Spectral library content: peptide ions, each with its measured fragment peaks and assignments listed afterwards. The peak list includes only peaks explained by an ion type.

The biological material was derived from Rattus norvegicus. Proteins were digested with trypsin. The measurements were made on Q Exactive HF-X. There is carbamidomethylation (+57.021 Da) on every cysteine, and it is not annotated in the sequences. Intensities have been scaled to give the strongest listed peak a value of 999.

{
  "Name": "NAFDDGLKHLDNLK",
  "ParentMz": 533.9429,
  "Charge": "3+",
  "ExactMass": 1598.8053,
  "x": [739.407, 699.361, 634.337, 602.349, 489.264, 374.239, 370.209, 288.082, 260.198, 186.087, 158.092, 147.113, 130.086, 129.102, 120.081],
  "RelativeIntensity": [204, 58, 97, 98, 62, 188, 70, 56, 83, 245, 693, 243, 178, 554, 999],
  "label": ["y6+", "y12-NH3++", "y11++", "y5+", "y4+", "y3+", "y6++", "internal DDG", "y2+", "b2+", "a2+", "y1+", "y1-NH3+", "y1-H2O+", "immonium F"]
}
Assignment confidence: confident, 99%

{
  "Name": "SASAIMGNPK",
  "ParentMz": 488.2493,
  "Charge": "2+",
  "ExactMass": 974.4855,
  "x": [817.420, 730.388, 659.352, 546.269, 430.229, 415.228, 341.181, 317.144, 303.110, 299.134, 272.160, 246.108, 244.165, 228.097, 226.155, 159.076, 147.113, 131.081, 130.086, 129.102, 87.056, 86.097, 84.081, 70.066],
  "RelativeIntensity": [132, 97, 166, 406, 50, 230, 58, 113, 38, 155, 74, 151, 414, 237, 59, 615, 121, 999, 71, 221, 165, 465, 230, 81],
  "label": ["y8+", "y7+", "y6+", "y5+", "b5+", "y4+", "y3-NH3+", "b4+", "internal MGN", "b4-H2O+", "internal SAI", "b3+", "y2+", "b3-H2O+", "y2-H2O+", "b2+", "y1+", "a2+", "y1-NH3+", "y1-H2O+", "immonium N", "immonium L/I", "immonium K-NH3", "immonium P"]
}
Assignment confidence: confident, 99%

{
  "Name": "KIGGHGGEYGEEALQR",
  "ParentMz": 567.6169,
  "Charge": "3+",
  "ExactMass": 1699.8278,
  "x": [1208.551, 965.466, 956.454, 802.405, 784.395, 745.382, 736.374, 730.328, 719.348, 708.380, 673.309, 616.341, 598.332, 493.287, 487.299, 478.732, 416.261, 399.236, 381.153, 368.691, 365.193, 360.178, 309.130, 303.176, 286.151, 252.110, 244.153, 244.092, 228.134, 221.092, 195.087, 187.071, 175.119, 159.076, 136.076],
  "RelativeIntensity": [133, 217, 106, 794, 83, 212, 284, 174, 66, 70, 171, 705, 63, 125, 773, 63, 442, 88, 70, 161, 97, 204, 85, 380, 208, 179, 60, 73, 86, 101, 120, 239, 553, 127, 999],
  "label": ["y11+", "y8+", "b10+", "y7+", "y7-H2O+", "y6+", "b8+", "y14++", "b8-NH3+", "a8+", "y12++", "y5+", "y5-H2O+", "b5+", "y4+", "b10++", "y3+", "y3-NH3+", "internal HGGE", "b8++", "internal IGGH", "b8-NH3++", "internal GGHG", "y2+", "y2-NH3+", "internal GGH", "y4++", "internal GGE", "internal IGG", "internal YG", "internal GH", "internal GE", "y1+", "internal GE-CO", "immonium Y"]
}
Assignment confidence: confident, 99%